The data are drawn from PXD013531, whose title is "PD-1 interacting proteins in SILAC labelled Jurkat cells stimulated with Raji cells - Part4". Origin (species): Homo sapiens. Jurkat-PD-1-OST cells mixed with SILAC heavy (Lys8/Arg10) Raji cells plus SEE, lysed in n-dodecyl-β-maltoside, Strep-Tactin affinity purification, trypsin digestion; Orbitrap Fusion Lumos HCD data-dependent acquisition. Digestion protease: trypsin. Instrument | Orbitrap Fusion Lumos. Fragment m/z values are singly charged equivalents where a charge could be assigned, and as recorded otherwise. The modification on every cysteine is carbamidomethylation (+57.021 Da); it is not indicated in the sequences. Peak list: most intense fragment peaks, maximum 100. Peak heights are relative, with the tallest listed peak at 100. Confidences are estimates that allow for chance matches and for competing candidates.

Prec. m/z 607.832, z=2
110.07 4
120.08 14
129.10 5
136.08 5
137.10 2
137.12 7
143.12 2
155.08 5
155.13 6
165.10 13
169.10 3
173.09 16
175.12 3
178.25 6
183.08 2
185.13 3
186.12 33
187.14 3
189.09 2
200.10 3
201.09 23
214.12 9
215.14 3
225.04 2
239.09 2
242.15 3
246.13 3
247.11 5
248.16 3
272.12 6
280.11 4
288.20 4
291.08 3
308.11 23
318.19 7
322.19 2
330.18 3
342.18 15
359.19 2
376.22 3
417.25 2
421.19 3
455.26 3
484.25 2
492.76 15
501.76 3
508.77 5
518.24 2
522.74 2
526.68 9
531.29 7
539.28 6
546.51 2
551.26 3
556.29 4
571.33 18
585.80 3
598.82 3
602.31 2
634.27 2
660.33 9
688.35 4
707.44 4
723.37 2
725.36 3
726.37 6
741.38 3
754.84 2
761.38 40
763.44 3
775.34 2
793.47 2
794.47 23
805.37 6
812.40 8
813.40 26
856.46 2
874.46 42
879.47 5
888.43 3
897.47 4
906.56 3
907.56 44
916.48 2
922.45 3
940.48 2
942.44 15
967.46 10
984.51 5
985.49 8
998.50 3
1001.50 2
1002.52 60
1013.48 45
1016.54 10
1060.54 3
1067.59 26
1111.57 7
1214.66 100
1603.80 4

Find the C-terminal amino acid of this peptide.
Residue: lysine (K).

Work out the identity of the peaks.
mz,ion
120.08,imm F
136.08,imm Y
137.12,y1-H2O
155.13,y1
280.11,a2
308.11,b2
318.19,y2
421.19,b3
571.33,y5
598.82,parent-H2O(2+)
707.44,y6
723.37,b6-H2O
794.47,y7
879.47,b8-H2O
897.47,b8
907.56,y8
1060.54,b9
1067.59,y9
1214.66,parent

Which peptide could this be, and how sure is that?
FCLSK[+8.0142]PGVYK[+8.0142]
Confidence: 0.99

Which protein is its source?
BOS complex subunit NOMO1 (NOMO1, Q15155), residues 626 to 635 (other genes whose proteins hold it: 2).